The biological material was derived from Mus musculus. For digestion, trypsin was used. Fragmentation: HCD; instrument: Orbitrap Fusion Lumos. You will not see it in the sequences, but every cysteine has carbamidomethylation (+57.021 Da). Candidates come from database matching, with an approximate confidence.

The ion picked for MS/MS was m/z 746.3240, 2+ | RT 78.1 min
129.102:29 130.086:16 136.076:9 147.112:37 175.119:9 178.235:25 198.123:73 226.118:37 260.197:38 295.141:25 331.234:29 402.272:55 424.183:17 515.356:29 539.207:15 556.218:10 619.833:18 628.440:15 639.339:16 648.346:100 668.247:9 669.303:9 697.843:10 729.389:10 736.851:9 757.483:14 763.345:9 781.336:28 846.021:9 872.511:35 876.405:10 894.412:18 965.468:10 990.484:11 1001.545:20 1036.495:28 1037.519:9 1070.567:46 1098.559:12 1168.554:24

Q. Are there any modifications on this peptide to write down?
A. Yes, the peptide has phosphorylation on S2 and phosphorylation on S4.

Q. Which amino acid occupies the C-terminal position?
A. Lysine [K].

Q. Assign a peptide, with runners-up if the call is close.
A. GS[Phospho]VS[Phospho]EDELIAAIK, 0.99

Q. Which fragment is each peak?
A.
y1: 147.112
y2: 260.197
y3: 331.234
y4: 402.272
y5: 515.356
y6: 628.440
y7: 757.483
y8: 872.511
y9: 1001.545
y10: 1168.554
y1-H2O: 129.102
y1-NH3: 130.086
y10-H3PO4: 1070.567
b3-H3PO4: 226.118

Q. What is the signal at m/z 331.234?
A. m/z 331.234 is due to y3, that is, the last 3 residues (AIK), charge 1+.

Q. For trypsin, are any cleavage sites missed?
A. Zero missed sites.

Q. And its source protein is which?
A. Reticulon-1 (Rtn1, Q8K0T0), residues 349 to 361.

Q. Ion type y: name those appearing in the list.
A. y1, y2, y3, y4, y5, y6, y7, y8, y9 and y10.